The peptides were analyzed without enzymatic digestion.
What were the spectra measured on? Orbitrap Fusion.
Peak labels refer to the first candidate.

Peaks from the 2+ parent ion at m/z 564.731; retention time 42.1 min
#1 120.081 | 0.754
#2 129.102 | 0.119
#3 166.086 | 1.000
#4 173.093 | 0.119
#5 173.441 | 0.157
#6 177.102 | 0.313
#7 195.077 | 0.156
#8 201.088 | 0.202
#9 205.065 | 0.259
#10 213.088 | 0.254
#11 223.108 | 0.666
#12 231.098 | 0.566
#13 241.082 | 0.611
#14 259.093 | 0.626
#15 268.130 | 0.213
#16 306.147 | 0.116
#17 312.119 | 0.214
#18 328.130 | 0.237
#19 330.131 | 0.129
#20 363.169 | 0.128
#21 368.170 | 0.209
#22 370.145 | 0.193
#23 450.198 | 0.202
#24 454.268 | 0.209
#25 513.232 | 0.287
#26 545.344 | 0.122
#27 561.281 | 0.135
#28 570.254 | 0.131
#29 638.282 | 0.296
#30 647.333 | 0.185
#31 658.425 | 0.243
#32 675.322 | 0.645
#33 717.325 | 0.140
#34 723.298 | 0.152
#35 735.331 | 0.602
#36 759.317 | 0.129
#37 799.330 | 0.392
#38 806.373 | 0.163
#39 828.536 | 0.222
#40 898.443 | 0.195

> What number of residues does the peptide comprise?
11 residues long.

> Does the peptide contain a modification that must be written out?
Yes, the following: oxidation on M9.

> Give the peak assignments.
166.09 y(1) | 120.08 Imm-F | 223.11 y(2) | 259.09 b(2) | 241.08 b(2)-H2O | 735.33 y(8)-CH4SO | 231.10 a(2) | 799.33 y(8) | 638.28 y(7)-CH4SO | 205.07 int. GM[Oxidation] | 312.12 b(3)-H2O | 201.09 int. EA | 450.20 y(5)-CH4SO | 370.15 y(3) | 806.37 y(9)-CH4SO | 330.13 b(3) | 759.32 b(8) | 363.17 y(4)-CH4SO | 173.09 int. EA-CO | 306.15 y(3)-CH4SO

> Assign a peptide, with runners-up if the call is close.
EEAPSTSGM[Oxidation]GF 0.99

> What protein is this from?
Splicing regulator SDE2 (SDE2, Q6IQ49), residues 236 to 246.

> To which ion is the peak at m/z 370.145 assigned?
The ion y(3) gives the peak at m/z 370.145; it corresponds to the last 3 residues (MGF), charge 1+.